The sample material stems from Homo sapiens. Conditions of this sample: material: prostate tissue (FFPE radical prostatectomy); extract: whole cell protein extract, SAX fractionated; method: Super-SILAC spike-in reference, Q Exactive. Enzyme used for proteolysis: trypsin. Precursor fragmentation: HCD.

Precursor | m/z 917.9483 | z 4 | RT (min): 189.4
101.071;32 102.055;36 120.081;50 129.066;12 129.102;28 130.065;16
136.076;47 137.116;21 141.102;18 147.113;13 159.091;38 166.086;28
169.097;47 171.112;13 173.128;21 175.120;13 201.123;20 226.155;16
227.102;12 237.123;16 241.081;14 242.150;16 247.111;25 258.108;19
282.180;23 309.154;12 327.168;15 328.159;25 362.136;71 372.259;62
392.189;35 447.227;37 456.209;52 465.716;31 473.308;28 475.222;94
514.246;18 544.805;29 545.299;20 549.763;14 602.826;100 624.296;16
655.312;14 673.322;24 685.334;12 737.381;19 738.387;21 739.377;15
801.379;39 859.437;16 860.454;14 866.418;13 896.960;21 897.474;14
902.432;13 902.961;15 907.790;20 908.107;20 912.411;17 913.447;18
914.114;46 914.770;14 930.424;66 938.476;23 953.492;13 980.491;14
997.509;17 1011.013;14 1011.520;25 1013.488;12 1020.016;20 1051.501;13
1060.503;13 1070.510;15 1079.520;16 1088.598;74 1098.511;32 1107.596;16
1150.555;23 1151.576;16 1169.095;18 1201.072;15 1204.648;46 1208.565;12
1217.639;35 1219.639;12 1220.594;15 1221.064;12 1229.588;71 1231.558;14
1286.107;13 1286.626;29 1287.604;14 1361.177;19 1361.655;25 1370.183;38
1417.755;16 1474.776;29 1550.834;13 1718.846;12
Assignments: 147.113 (y1 +K), 372.259 (y3 +PK), 473.308 (y4 +T), 1088.598 (y9), 544.805 (y9++), 1217.639 (y10 +E), 1417.755 (y12 +SI), 1474.776 (y13 +G), 859.437 (y15++ +GW), 902.961 (y16++ +S), 938.476 (y17++ +A), 1020.016 (y18++ +Y), 1150.555 (y20++ +TC(+57.02)), 1201.072 (y21++ +T), 1229.588 (y22++ +G), 1370.183 (y25++ +PAL), 247.111 (b2 +VM(+15.99)), 362.136 (b3 +D), 475.222 (b4 +L), 673.322 (b6 +PT), 801.379 (b7 +Q), 930.424 (b8 +E), 1098.511 (b10 +PA), 129.102 (y1-H2O), 1011.013 (y18-H2O++), 1221.064 (y22-NH3++), 1361.177 (y25-H2O++), 1361.655 (y25-NH3++), 655.312 (b6-H2O), 737.381 (b7-CH4SO), 912.411 (b8-H2O), 447.227 (a4), 902.432 (a8), 913.447 (precursor-H2O++++), 141.102 (PA-CO internal), 169.097 (PA internal), 171.112 (LG internal), 173.128 (SI-CO internal), 201.123 (SI internal), 226.155 (PK internal), 227.102 (EP internal), 242.150 (ALG internal), 258.108 (QE internal), 282.180 (PAL internal), 309.154 (PTQ-H2O internal), 327.168 (PTQ internal), 456.209 (PTQE internal), 624.296 (PTQEPA internal), 101.071 (immonium Q), 102.055 (immonium E), 120.081 (immonium F), 136.076 (immonium Y), 159.091 (immonium W), 1011.520 (y18-H2O++ M+1)
ID: VM(+15.99)DLPTQEPALGTTC(+57.02)YASGWGSIEPEEFLTPKK
Confidence in the match: secure, 99%
Other contenders: none close
Formula: C163H250N38O54S2; Calculated monoisotopic mass: 3667.7426 Da; Cleavages seen: 21 of 32; Organism: Homo sapiens; Precursor neutral mass: 3667.764 Da; Stretches of unproven order: V1-M2, P5-T6, P9-A10, T14-C15, G19-W20, S22-I23, P25-L29, P31-K32